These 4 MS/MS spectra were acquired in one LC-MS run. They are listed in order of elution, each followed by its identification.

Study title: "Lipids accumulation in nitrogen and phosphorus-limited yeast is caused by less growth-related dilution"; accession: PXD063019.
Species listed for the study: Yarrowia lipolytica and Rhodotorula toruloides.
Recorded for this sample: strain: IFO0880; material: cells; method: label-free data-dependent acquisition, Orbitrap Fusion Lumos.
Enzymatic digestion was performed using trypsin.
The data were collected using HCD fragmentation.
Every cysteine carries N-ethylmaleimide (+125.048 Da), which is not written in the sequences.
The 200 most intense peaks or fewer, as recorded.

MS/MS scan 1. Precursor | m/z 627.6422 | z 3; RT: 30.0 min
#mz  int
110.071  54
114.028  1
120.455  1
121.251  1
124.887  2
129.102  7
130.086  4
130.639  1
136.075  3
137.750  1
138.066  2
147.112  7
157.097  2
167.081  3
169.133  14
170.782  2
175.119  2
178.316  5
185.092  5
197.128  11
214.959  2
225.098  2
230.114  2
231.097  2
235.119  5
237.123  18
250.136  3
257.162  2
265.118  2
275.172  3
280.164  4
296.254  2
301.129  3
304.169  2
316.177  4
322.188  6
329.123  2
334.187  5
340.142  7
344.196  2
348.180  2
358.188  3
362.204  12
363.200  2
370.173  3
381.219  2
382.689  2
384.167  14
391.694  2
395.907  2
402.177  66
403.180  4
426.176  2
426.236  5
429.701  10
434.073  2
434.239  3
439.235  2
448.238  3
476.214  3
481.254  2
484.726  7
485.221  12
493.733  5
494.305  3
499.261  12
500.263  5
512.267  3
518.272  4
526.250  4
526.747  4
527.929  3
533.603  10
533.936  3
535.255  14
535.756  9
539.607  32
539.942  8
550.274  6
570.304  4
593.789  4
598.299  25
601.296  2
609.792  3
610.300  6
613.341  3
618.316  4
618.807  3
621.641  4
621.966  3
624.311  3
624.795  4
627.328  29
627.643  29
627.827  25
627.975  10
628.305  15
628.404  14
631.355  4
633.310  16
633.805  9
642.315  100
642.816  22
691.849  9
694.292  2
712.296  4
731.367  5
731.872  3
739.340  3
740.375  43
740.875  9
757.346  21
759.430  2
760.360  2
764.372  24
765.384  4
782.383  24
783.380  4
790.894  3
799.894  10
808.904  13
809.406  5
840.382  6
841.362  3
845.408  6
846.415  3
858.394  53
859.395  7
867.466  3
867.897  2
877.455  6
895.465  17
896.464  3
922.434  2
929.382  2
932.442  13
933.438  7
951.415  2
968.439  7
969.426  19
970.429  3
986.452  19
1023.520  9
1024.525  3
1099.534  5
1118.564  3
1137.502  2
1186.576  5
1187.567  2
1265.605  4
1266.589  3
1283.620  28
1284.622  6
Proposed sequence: TYHPVPSLQTEEHSQK (near certain)
Share of listed intensity explained: 78%
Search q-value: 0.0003
Neutral mass: 1879.905 Da
Peaks accounted for:
147.112 → y1 +K
275.172 → y2 +Q
362.204 → y3 +S
499.261 → y4 +H
250.136 → y4^2
757.346 → y6 +EE
858.394 → y7 +T
429.701 → y7^2
986.452 → y8 +Q
493.733 → y8^2
1099.534 → y9 +L
550.274 → y9^2
1186.576 → y10 +S
593.789 → y10^2
1283.620 → y11 +P
642.315 → y11^2
691.849 → y12^2 +V
740.375 → y13^2 +P
808.904 → y14^2 +H
539.607 → y14^3
265.118 → b2 +TY
402.177 → b3 +H
598.299 → b5 +PV
348.180 → b6^2 +P
782.383 → b7 +S
391.694 → b7^2
895.465 → b8 +L
448.238 → b8^2
1023.520 → b9 +Q
512.267 → b9^2
760.360 → b13^2
867.897 → b15^2 +SQ
129.102 → y1-H2O
130.086 → y1-NH3
257.162 → y2-H2O
344.196 → y3-H2O
481.254 → y4-H2O
610.300 → y5-H2O
739.340 → y6-H2O
370.173 → y6-H2O^2
840.382 → y7-H2O
841.362 → y7-NH3
968.439 → y8-H2O
969.426 → y8-NH3
484.726 → y8-H2O^2
485.221 → y8-NH3^2
1265.605 → y11-H2O
1266.589 → y11-NH3
633.310 → y11-H2O^2
731.367 → y13-H2O^2
799.894 → y14-H2O^2
384.167 → b3-H2O
764.372 → b7-H2O
382.689 → b7-H2O^2
877.455 → b8-H2O
439.235 → b8-H2O^2
237.123 → a2
570.304 → a5
867.466 → a8
621.641 → precursor-H2O^3
621.966 → precursor-NH3^3
627.643 → precursor^3
157.097 → internal PS-CO
167.081 → internal PS-H2O
169.133 → internal PV-CO
185.092 → internal PS
197.128 → internal PV
225.098 → internal HS
230.114 → internal QT
231.097 → internal TE
235.119 → internal HP
301.129 → internal YH
334.187 → internal HPV
426.236 → internal PSLQ
110.071 → Imm-H
136.075 → Imm-Y
403.180 → b3+i
500.263 → y4+i
539.942 → y14^3+i
627.975 → precursor^3+i
628.305 → precursor^3+2i
642.816 → y11^2+i
731.872 → y13-H2O^2+i
740.875 → y13^2+i
783.380 → b7+i
809.406 → y14^2+i
859.395 → y7+i
896.464 → b8+i
970.429 → y8-NH3+i
1024.525 → b9+i
1284.622 → y11+i

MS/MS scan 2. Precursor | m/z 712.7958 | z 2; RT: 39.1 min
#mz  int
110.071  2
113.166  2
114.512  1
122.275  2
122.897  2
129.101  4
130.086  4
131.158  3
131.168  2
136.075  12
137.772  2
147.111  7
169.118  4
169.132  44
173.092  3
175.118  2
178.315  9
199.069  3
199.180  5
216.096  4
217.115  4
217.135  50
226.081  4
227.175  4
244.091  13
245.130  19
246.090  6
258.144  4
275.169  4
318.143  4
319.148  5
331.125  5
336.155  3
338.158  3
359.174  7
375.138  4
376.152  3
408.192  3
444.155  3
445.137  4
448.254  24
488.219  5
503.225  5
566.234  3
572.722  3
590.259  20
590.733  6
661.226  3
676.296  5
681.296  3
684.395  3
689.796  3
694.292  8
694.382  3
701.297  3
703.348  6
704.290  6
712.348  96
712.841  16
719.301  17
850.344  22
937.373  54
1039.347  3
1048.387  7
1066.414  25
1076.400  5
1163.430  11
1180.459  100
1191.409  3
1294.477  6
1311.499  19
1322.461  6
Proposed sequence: LMNESMESCQK (near certain)
Share of listed intensity explained: 56%
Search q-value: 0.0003
Neutral mass: 1423.577 Da
Peaks accounted for:
147.111 → y1 +K
275.169 → y2 +Q
503.225 → y3 +C
590.259 → y4 +S
719.301 → y5 +E
850.344 → y6 +M
937.373 → y7 +S
1066.414 → y8 +E
1180.459 → y9 +N
590.733 → y9^2
1311.499 → y10 +M
245.130 → b2 +LM
359.174 → b3 +N
488.219 → b4 +E
129.101 → y1-H2O
130.086 → y1-NH3
258.144 → y2-NH3
701.297 → y5-H2O
1163.430 → y9-NH3
1294.477 → y10-NH3
217.135 → a2
216.096 → internal NE-CO
226.081 → internal NE-H2O
244.091 → internal NE
246.090 → internal MN
331.125 → internal NES
444.155 → internal SCQ
445.137 → internal ESC

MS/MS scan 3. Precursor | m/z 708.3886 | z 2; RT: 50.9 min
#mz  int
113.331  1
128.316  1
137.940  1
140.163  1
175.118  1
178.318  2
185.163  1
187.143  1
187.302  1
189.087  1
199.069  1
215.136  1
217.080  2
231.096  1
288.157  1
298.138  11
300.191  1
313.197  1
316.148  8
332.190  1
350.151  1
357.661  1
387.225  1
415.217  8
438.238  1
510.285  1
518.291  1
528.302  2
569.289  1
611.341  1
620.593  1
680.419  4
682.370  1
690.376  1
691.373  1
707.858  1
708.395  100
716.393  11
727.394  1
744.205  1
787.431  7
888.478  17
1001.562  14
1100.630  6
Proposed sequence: DTVVITAPTSVANK (near certain)
Share of listed intensity explained: 43%
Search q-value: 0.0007
Neutral mass: 1414.763 Da
Peaks accounted for:
332.190 → y3 +ANK
518.291 → y5 +SV
716.393 → y7 +PT
787.431 → y8 +A
888.478 → y9 +T
1001.562 → y10 +I
1100.630 → y11 +V
217.080 → b2 +DT
316.148 → b3 +V
415.217 → b4 +V
528.302 → b5 +I
199.069 → b2-H2O
298.138 → b3-H2O
510.285 → b5-H2O
611.341 → b6-H2O
682.370 → b7-H2O
189.087 → a2
288.157 → a3
387.225 → a4
300.191 → internal TVV

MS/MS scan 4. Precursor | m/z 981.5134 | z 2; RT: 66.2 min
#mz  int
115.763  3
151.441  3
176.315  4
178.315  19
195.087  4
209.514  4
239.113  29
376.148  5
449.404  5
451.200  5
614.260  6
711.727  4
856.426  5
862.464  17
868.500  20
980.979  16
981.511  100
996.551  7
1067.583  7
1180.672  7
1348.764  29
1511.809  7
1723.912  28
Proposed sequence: THPDYPALAQPAPIFAPR (very likely)
Share of listed intensity explained: 80%
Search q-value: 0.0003
Protein: Uncharacterized protein (FGENESH: predicted gene_12.83, A0A0K3CMY3)
Residues: 263-280
Neutral mass: 1961.012 Da
Peaks accounted for:
868.500 → y8
996.551 → y9 +Q
1067.583 → y10 +A
1180.672 → y11 +L
1348.764 → y13 +PA
1511.809 → y14 +Y
1723.912 → y16 +PD
862.464 → y16^2
239.113 → b2 +TH
451.200 → b4 +PD
614.260 → b5 +Y
981.511 → precursor^2
376.148 → internal PDY